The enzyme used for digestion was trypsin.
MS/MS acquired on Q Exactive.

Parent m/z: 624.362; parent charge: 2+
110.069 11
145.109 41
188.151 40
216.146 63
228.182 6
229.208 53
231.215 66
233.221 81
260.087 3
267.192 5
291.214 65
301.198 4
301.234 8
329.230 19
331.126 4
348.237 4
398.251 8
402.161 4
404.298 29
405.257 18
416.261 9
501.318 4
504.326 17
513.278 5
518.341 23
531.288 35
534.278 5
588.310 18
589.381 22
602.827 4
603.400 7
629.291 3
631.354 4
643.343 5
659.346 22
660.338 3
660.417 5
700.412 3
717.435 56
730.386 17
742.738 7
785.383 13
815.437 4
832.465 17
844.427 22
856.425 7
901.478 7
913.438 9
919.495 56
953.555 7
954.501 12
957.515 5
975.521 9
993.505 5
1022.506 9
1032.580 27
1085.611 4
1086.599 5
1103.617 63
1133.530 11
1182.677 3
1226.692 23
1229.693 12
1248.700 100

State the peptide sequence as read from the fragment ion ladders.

Precursor m/z 624.362, charge 2+, neutral mass 1246.709 Da.

Reading from the C-terminal end, the y series starts at water plus a proton (19.018):
y1 291.214: +272.196 = K(+144.10)
y2 404.298: +113.084 = L/I
y3 518.341: +114.043 = N
y4 589.381: +71.040 = A
y5 660.417: +71.036 = A
y6 717.435: +57.018 = G
y7 832.465: +115.030 = D
y8 919.495: +87.030 = S
y9 1032.580: +113.085 = L/I
Last y -> MH+ (whole peptide): 215.14 = A with the terminal +144.10

Here is the b series, read from the N-terminus and starting from a proton (1.007):
b1 216.146: +215.139 = A with the terminal +144.10
b2 329.230: +113.084 = L/I
b3 416.261: +87.031 = S
b4 531.288: +115.027 = D
b5 588.310: +57.022 = G
b6 659.346: +71.036 = A
b7 730.386: +71.040 = A
b8 844.427: +114.041 = N
b9 957.515: +113.088 = L/I
End of the b ladder to MH+ - H2O: 272.19 = K(+144.10)

With a calculated mass of 1246.712 Da, [iTRAQ4plex]-AISDGAANIK[iTRAQ4plex] is the matched peptide. Caveat: nothing in these steps tells L from I.

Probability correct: 99%
Ions assigned: whole tag 145.109; a1 188.151; b1 216.146; int SDG 260.087; y1 291.214; a2 301.234; b2 329.230; int SDGA 331.126; b3-18 398.251; y2 404.298; b3 416.261; y3-17 501.318; b4-18 513.278; y3 518.341; b4 531.288; b5 588.310; y4 589.381; a6 631.354; b6 659.346; y5 660.417; y6-17 700.412; y6 717.435; b7 730.386; y7-17 815.437; y7 832.465; b8 844.427; y8-18 901.478; y8 919.495; b9 957.515; y9 1032.580
Probably co-isolated: [iTRAQ4plex]-FQGGHNAGHTLVVGGK[iTRAQ4plex] (3+, m/z 623.01): y2 348.237; y3 405.257; y4 504.326; b4 534.278; b6 785.383; b8 913.438